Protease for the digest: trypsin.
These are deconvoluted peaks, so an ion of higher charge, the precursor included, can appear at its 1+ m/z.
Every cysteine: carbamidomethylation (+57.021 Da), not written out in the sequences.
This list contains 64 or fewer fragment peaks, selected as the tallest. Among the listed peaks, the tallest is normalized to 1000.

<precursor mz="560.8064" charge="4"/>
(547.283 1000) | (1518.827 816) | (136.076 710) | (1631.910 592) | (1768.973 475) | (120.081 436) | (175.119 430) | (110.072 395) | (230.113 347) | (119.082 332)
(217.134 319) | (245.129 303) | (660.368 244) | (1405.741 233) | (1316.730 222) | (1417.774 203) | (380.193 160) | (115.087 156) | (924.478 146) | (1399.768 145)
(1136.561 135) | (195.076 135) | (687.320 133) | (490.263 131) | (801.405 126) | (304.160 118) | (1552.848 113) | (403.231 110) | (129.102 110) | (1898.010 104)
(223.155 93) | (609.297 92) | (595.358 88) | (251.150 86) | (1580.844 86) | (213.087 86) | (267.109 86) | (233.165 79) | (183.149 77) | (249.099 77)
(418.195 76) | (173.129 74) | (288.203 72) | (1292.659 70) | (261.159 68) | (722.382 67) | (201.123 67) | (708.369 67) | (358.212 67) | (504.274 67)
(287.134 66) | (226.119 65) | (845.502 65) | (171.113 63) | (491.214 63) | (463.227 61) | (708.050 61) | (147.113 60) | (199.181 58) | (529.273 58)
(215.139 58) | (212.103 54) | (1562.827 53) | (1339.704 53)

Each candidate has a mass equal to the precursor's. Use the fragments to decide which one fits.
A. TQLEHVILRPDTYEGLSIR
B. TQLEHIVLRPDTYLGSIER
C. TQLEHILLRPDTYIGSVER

Result: C, TQLEHILLRPDTYIGSVER.

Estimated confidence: near certain, 99%
Peak labels: 110.072 immonium H, 136.076 immonium Y, 171.113 int. IG, 175.119 y1, 212.103 b2-H2O, 213.087 b2-NH3, 223.155 int. HI-CO, 230.113 b2, 249.099 int. EH-H2O, 251.150 int. HI, 267.109 int. EH, 287.134 y2-NH3, 304.160 y2, 380.193 int. LEH, 403.231 y3, 490.263 y4, 529.273 y5-H2O, 547.283 y5, 609.297 b5, 660.368 y6, 722.382 b6, 924.478 y8, 1136.561 y10, 1292.659 y11, 1316.730 b11, 1399.768 b12-H2O, 1405.741 y12, 1417.774 b12, 1518.827 y13, 1552.848 a13, 1562.827 b13-H2O, 1580.844 b13, 1631.910 y14, 1768.973 y15, 1898.010 y16